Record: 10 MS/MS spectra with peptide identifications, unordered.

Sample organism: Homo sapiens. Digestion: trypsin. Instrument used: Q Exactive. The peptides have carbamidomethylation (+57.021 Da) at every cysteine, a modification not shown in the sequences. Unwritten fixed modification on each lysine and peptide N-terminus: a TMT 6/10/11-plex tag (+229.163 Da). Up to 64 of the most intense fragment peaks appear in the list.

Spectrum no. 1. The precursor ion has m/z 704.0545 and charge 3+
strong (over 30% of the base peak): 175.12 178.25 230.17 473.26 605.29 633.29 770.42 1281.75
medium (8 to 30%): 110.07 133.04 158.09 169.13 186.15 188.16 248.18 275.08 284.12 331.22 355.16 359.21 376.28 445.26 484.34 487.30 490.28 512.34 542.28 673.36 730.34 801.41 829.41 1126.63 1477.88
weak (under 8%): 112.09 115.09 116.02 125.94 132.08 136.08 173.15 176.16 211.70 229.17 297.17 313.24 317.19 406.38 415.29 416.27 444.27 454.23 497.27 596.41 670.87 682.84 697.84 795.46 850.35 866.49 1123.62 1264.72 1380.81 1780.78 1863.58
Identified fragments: 175.12 -> y1 | 487.30 -> y5 | 673.36 -> y7 | 770.42 -> y8 | 1281.75 -> y11 | 1380.81 -> y12 | 1477.88 -> y13 | 359.21 -> b1 | 473.26 -> b2 | 633.29 -> b3 | 730.34 -> b4 | 829.41 -> b5 | 670.87 -> b8^2 | 158.09 -> y1-NH3 | 1264.72 -> y11-NH3 | 331.22 -> a1 | 445.26 -> a2 | 605.29 -> a3 | 801.41 -> a5 | 275.08 -> int(NC) | 284.12 -> int(PGE) | 355.16 -> int(PGEA) | 415.29 -> int(GK) | 454.23 -> int(PGEAV) | 512.34 -> int(PGK) | 795.46 -> int(PGKPGE) | 112.09 -> immonium R-NH3 | 133.04 -> immonium C(cam) | 230.17 -> tag ion
Suggested sequence: ENCPVPGKPGEAVAAR (0.99)
Mods: only the fixed ones
Chemical formula: C85[13C]8H154N24[15N]2O27S
Monoisotopic mass: 2109.1407 Da
Mass error: +0.5 ppm
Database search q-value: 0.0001
Measured neutral mass: 2109.142 Da

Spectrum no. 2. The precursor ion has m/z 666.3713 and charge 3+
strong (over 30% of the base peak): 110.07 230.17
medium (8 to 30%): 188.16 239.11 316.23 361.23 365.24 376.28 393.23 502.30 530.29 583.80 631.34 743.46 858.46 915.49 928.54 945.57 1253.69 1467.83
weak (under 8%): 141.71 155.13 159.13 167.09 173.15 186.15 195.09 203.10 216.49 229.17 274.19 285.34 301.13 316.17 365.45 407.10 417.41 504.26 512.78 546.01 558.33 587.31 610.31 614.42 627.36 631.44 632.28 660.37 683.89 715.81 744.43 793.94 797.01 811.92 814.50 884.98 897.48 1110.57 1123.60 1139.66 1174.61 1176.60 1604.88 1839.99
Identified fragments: 376.28 -> y1 | 631.44 -> y3 | 316.23 -> y3^2 | 945.57 -> y6 | 1139.66 -> y8 | 1253.69 -> y9 | 627.36 -> y9^2 | 683.89 -> y10^2 | 1467.83 -> y11 | 1604.88 -> y12 | 393.23 -> b1 | 530.29 -> b2 | 631.34 -> b3 | 316.17 -> b3^2 | 744.43 -> b4 | 858.46 -> b5 | 915.49 -> b6 | 583.80 -> b8^2 | 614.42 -> y3-NH3 | 743.46 -> y4-NH3 | 814.50 -> y5-NH3 | 928.54 -> y6-NH3 | 793.94 -> y12-H2O^2 | 897.48 -> b6-H2O | 610.31 -> b9-H2O^2 | 365.24 -> a1 | 502.30 -> a2 | 660.37 -> p-H2O^3 | 167.09 -> int(GH-CO) | 195.09 -> int(GH) | 239.11 -> int(HT) | 110.07 -> immonium H | 230.17 -> tag ion
Suggested sequence: YHTINGHNAEVRK (0.99)
Mods: only the fixed ones
Chemical formula: C82[13C]8H143N25[15N]2O24
Monoisotopic mass: 1996.1008 Da
Mass error: -4.4 ppm
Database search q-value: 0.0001
Measured neutral mass: 1996.092 Da

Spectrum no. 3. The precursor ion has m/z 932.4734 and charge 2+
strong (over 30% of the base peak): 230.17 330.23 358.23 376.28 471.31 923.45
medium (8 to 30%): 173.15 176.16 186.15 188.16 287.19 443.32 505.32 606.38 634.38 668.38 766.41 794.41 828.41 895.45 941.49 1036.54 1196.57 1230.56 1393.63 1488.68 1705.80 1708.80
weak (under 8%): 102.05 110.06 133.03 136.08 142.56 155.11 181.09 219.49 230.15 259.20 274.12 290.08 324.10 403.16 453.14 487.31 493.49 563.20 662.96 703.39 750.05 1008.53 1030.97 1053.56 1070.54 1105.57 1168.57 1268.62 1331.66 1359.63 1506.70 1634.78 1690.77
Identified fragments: 376.28 -> y1 | 505.32 -> y2 | 668.38 -> y3 | 828.41 -> y4 | 941.49 -> y5 | 1070.54 -> y6 | 1230.56 -> y7 | 1393.63 -> y8 | 1506.70 -> y9 | 287.19 -> b1 | 358.23 -> b2 | 471.31 -> b3 | 634.38 -> b4 | 794.41 -> b5 | 923.45 -> b6 | 1036.54 -> b7 | 1196.57 -> b8 | 1359.63 -> b9 | 1488.68 -> b10 | 487.31 -> y2-H2O | 259.20 -> a1 | 330.23 -> a2 | 443.32 -> a3 | 606.38 -> a4 | 766.41 -> a5 | 895.45 -> a6 | 1008.53 -> a7 | 1168.57 -> a8 | 274.12 -> int(LC) | 290.08 -> int(CE) | 324.10 -> int(YC) | 403.16 -> int(CEL) | 453.14 -> int(YCE) | 136.08 -> immonium Y | 230.17 -> tag ion
Suggested sequence: GALYCELCYEK (0.99)
Mods: only the fixed ones
Chemical formula: C77[13C]8H132N16[15N]2O24S2
Monoisotopic mass: 1862.9312 Da
Mass error: +0.5 ppm
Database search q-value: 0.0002
Measured neutral mass: 1862.932 Da

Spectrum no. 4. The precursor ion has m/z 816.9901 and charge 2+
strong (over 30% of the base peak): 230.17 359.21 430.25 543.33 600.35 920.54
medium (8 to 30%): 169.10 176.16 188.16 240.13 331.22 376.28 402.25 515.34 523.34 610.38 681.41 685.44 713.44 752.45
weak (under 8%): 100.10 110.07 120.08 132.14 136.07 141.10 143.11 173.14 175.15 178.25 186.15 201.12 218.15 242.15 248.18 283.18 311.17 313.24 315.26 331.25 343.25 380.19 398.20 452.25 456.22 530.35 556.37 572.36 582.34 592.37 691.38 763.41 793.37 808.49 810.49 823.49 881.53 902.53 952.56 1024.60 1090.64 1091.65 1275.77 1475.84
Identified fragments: 376.28 -> y1 | 523.34 -> y2 | 610.38 -> y3 | 681.41 -> y4 | 752.45 -> y5 | 823.49 -> y6 | 920.54 -> y7 | 1090.64 -> y9 | 359.21 -> b1 | 430.25 -> b2 | 543.33 -> b3 | 600.35 -> b4 | 713.44 -> b5 | 810.49 -> b6 | 881.53 -> b7 | 952.56 -> b8 | 592.37 -> y3-H2O | 902.53 -> y7-H2O | 582.34 -> b4-H2O | 331.22 -> a1 | 402.25 -> a2 | 515.34 -> a3 | 572.36 -> a4 | 685.44 -> a5 | 141.10 -> int(PA-CO) | 169.10 -> int(PA) | 240.13 -> int(PAA) | 242.15 -> int(ALG) | 311.17 -> int(PAAA) | 398.20 -> int(PAAAS) | 230.17 -> tag ion
Suggested sequence: EALGIPAAASFK (0.99)
Mods: only the fixed ones
Chemical formula: C70[13C]8H127N15[15N]2O20
Monoisotopic mass: 1631.9652 Da
Mass error: +0.3 ppm
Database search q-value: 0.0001
Measured neutral mass: 1631.966 Da

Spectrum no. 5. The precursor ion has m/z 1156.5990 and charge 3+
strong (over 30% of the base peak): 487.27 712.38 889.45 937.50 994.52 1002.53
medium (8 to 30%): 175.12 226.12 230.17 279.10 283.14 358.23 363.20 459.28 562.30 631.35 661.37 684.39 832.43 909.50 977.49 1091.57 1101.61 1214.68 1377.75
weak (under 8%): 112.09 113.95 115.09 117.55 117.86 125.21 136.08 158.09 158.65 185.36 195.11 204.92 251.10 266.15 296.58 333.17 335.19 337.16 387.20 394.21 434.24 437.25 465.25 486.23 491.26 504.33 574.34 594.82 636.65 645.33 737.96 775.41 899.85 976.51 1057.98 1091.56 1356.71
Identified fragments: 175.12 -> y1 | 574.34 -> y6 | 631.35 -> y7 | 775.41 -> y9 | 832.43 -> y10 | 889.45 -> y11 | 1002.53 -> y12 | 1101.61 -> y13 | 1214.68 -> y14 | 1377.75 -> y15 | 358.23 -> b1 | 487.27 -> b2 | 712.38 -> b4 | 937.50 -> b6 | 994.52 -> b7 | 1091.57 -> b8 | 1356.71 -> b11 | 158.09 -> y1-NH3 | 387.20 -> y4-NH3 | 976.51 -> b7-H2O | 977.49 -> b7-NH3 | 459.28 -> a2 | 684.39 -> a4 | 909.50 -> a6 | 195.11 -> int(PP) | 226.12 -> int(PQ) | 251.10 -> int(SY) | 266.15 -> int(PPA) | 279.10 -> int(YD) | 283.14 -> int(PQG) | 363.20 -> int(PPPA) | 394.21 -> int(PPAAG) | 434.24 -> int(PPPAA) | 465.25 -> int(PPAAGA) | 491.26 -> int(PPPAAG) | 112.09 -> immonium R-NH3 | 136.08 -> immonium Y | 230.17 -> tag ion
Suggested sequence: QEPQPQGPPPAAGAVASYDYLVIGGGSGGLASAR (0.99)
Mods: only the fixed ones
Chemical formula: C150[13C]4H240N41[15N]O49
Monoisotopic mass: 3466.7684 Da
Mass error: +2.0 ppm
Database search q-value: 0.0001
Measured neutral mass: 3466.775 Da

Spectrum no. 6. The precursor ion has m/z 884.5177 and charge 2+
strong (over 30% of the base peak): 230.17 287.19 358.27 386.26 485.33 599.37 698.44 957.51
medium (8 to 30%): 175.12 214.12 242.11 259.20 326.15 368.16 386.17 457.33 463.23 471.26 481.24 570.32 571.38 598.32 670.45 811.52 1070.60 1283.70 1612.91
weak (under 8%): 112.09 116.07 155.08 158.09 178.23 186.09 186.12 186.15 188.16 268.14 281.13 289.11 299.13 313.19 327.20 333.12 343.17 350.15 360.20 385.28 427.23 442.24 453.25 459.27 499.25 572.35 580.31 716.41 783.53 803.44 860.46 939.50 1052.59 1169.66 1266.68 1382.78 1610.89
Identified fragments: 175.12 -> y1 | 360.20 -> y3 | 459.27 -> y4 | 572.35 -> y5 | 716.41 -> y7 | 803.44 -> y8 | 860.46 -> y9 | 957.51 -> y10 | 1070.60 -> y11 | 1169.66 -> y12 | 1283.70 -> y13 | 1382.78 -> y14 | 287.19 -> b1 | 386.26 -> b2 | 485.33 -> b3 | 599.37 -> b4 | 698.44 -> b5 | 811.52 -> b6 | 158.09 -> y1-NH3 | 343.17 -> y3-NH3 | 442.24 -> y4-NH3 | 939.50 -> y10-H2O | 1052.59 -> y11-H2O | 1266.68 -> y13-NH3 | 259.20 -> a1 | 358.27 -> a2 | 457.33 -> a3 | 571.38 -> a4 | 670.45 -> a5 | 783.53 -> a6 | 155.08 -> int(PG) | 186.09 -> int(GQ) | 186.12 -> int(VN-CO) | 214.12 -> int(VN) | 242.11 -> int(PGS) | 289.11 -> int(GSGS) | 299.13 -> int(PGSG) | 313.19 -> int(VVN) | 327.20 -> int(NVL) | 386.17 -> int(PGSGS) | 499.25 -> int(PGSGSL) | 112.09 -> immonium R-NH3 | 230.17 -> tag ion
Suggested sequence: GVVNVLPGSGSLVGQR (0.99)
Mods: only the fixed ones
Chemical formula: C74[13C]4H135N22[15N]O23
Monoisotopic mass: 1767.0206 Da
Mass error: +0.2 ppm
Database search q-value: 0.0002
Measured neutral mass: 1767.021 Da

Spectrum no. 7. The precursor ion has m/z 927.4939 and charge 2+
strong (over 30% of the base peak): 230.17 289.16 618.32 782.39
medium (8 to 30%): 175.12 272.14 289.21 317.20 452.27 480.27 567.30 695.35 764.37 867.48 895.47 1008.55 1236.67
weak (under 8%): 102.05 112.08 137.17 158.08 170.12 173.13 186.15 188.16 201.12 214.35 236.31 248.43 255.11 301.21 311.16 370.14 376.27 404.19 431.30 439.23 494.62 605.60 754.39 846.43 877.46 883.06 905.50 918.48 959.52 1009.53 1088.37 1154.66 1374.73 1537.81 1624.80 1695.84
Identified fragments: 175.12 -> y1 | 289.16 -> y2 | 404.19 -> y3 | 618.32 -> y5 | 846.43 -> y7 | 959.52 -> y8 | 1374.73 -> y12 | 1537.81 -> y13 | 317.20 -> b1 | 480.27 -> b2 | 567.30 -> b3 | 695.35 -> b4 | 782.39 -> b5 | 895.47 -> b6 | 1008.55 -> b7 | 1236.67 -> b9 | 272.14 -> y2-NH3 | 764.37 -> b5-H2O | 877.46 -> b6-H2O | 289.21 -> a1 | 452.27 -> a2 | 754.39 -> a5 | 867.48 -> a6 | 918.48 -> p-H2O^2 | 201.12 -> int(SI) | 230.17 -> tag ion
Suggested sequence: SYSQSILLDLTDNR (0.99)
Mods: only the fixed ones
Chemical formula: C77[13C]4H133N20[15N]O28
Monoisotopic mass: 1852.9733 Da
Mass error: -0.1 ppm
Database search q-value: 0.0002
Measured neutral mass: 1852.973 Da

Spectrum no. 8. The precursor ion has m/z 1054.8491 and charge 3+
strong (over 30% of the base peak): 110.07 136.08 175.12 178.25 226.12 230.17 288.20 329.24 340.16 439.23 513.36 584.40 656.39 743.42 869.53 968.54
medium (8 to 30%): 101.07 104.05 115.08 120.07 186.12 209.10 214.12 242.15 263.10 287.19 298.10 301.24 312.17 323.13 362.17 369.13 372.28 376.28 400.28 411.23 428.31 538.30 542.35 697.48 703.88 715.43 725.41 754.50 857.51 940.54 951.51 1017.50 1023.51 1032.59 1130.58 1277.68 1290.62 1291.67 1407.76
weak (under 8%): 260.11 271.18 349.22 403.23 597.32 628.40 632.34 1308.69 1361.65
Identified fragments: 175.12 -> y1 | 288.20 -> y2 | 403.23 -> y3 | 1017.50 -> y10 | 1130.58 -> y11 | 1290.62 -> y12 | 1361.65 -> y13 | 287.19 -> b1 | 400.28 -> b2 | 513.36 -> b3 | 584.40 -> b4 | 697.48 -> b5 | 754.50 -> b6 | 869.53 -> b7 | 1032.59 -> b8 | 1277.68 -> b10 | 271.18 -> y2-NH3 | 372.28 -> a2 | 242.15 -> int(ALG) | 369.13 -> int(CHA) | 110.07 -> immonium H | 136.08 -> immonium Y | 230.17 -> tag ion
Suggested sequence: GLLALGDYMNVQCHACIGGTNVGEDIR (0.99)
Mods: only the fixed ones
Chemical formula: C130[13C]4H217N38[15N]O43S3
Monoisotopic mass: 3161.5259 Da
Mass error: -0.1 ppm
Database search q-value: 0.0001
Measured neutral mass: 3161.525 Da

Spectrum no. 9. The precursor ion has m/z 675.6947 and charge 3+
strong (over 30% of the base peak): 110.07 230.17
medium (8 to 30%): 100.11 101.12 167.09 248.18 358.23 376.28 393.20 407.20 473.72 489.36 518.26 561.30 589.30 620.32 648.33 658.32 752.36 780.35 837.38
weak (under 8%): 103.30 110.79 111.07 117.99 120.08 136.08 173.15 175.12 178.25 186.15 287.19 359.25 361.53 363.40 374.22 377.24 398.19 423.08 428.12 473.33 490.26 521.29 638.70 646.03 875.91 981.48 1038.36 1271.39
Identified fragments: 376.28 -> y1 | 489.36 -> y2 | 287.19 -> b1 | 358.23 -> b2 | 518.26 -> b3 | 589.30 -> b4 | 407.20 -> b6^2 | 359.25 -> y1-NH3 | 658.32 -> b5-H2O | 398.19 -> b6-H2O^2 | 981.48 -> b8-H2O | 490.26 -> a3 | 561.30 -> a4 | 110.07 -> immonium H | 120.08 -> immonium F | 230.17 -> tag ion
Suggested sequence: GACASHVSTMASFLK (0.85); else none of these (0.15)
Mods: only the fixed ones
Chemical formula: C82[13C]8H147N21[15N]2O25S2
Monoisotopic mass: 2024.0589 Da
Mass error: +1.7 ppm
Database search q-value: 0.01
Measured neutral mass: 2024.062 Da

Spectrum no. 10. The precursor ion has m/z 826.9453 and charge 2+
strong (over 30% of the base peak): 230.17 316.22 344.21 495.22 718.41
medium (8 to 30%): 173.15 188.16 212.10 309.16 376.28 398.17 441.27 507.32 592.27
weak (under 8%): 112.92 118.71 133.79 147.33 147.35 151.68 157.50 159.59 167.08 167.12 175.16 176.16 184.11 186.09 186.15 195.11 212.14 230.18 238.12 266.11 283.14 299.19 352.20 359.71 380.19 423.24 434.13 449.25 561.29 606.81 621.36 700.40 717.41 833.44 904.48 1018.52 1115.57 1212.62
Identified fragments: 376.28 -> y1 | 507.32 -> y2 | 621.36 -> y3 | 718.41 -> y4 | 833.44 -> y5 | 904.48 -> y6 | 1018.52 -> y7 | 1115.57 -> y8 | 1212.62 -> y9 | 606.81 -> y9^2 | 344.21 -> b1 | 441.27 -> b2 | 700.40 -> y4-H2O | 316.22 -> a1 | 167.12 -> int(PP-CO) | 184.11 -> int(PN-CO) | 186.09 -> int(NA) | 195.11 -> int(PP) | 212.10 -> int(PN) | 283.14 -> int(PNA) | 309.16 -> int(PPN) | 380.19 -> int(PPNA) | 398.17 -> int(PNAD) | 495.22 -> int(PPNAD) | 592.27 -> int(PPPNAD) | 230.17 -> tag ion
Suggested sequence: NPPPNADPNMK (0.99)
Mods: only the fixed ones
Chemical formula: C66[13C]8H119N17[15N]2O21S
Monoisotopic mass: 1651.8758 Da
Mass error: +0.2 ppm
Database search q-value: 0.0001
Measured neutral mass: 1651.876 Da